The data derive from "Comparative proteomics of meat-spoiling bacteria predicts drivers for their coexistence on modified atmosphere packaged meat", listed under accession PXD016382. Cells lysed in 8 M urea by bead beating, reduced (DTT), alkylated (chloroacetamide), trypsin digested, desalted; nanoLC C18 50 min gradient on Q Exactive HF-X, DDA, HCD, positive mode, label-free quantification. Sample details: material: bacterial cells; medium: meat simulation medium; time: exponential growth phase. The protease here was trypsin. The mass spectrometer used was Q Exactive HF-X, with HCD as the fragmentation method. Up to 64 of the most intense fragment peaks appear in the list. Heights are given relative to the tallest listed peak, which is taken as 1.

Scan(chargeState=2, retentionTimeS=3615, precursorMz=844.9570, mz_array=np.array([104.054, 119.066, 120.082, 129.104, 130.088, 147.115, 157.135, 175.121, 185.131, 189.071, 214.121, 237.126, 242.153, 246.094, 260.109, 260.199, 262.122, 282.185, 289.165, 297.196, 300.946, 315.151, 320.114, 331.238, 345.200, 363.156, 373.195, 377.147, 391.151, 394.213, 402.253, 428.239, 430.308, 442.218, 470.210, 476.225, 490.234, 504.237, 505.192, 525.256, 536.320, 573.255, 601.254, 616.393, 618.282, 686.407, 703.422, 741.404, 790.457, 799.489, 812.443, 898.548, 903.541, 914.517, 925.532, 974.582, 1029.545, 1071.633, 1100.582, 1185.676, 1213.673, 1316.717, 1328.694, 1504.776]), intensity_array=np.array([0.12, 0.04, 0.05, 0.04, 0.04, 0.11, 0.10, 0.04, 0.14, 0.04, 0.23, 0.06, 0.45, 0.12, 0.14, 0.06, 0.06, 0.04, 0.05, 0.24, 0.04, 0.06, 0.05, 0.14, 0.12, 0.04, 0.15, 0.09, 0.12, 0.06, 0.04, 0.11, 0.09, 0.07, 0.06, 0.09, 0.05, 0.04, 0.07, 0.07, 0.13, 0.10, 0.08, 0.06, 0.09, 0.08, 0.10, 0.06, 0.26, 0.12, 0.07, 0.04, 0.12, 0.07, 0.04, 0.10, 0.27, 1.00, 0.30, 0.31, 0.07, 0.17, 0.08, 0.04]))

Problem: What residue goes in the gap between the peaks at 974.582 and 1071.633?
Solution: With a residue mass of 97.053, proline (P) matches the gap of 97.051.

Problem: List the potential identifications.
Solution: IAGMMNPALSSWVALK - 99%

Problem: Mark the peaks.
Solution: immonium M at 104.05 | y1-H2O at 129.10 | y1-NH3 at 130.09 | y1 at 147.12 | a2 at 157.14 | b2 at 185.13 | internal GM at 189.07 | b3 at 242.15 | internal MN at 246.09 | internal AGM at 260.11 | y2 at 260.20 | internal PAL at 282.19 | internal GMM at 320.11 | y3 at 331.24 | a4 at 345.20 | b4 at 373.20 | internal AGMM at 391.15 | y4 at 430.31 | b5 at 504.24 | y10^2+ at 536.32 | b6-NH3 at 601.25 | y5 at 616.39 | b6 at 618.28 | y6 at 703.42 | y7 at 790.46 | y8 at 903.54 | y9 at 974.58 | y10 at 1071.63 | y11 at 1185.68 | y12 at 1316.72 | y14 at 1504.78

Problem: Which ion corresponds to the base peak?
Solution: Ion y10 is the peak at m/z 1071.633: the last 10 residues (PALSSWVALK), charge 1+.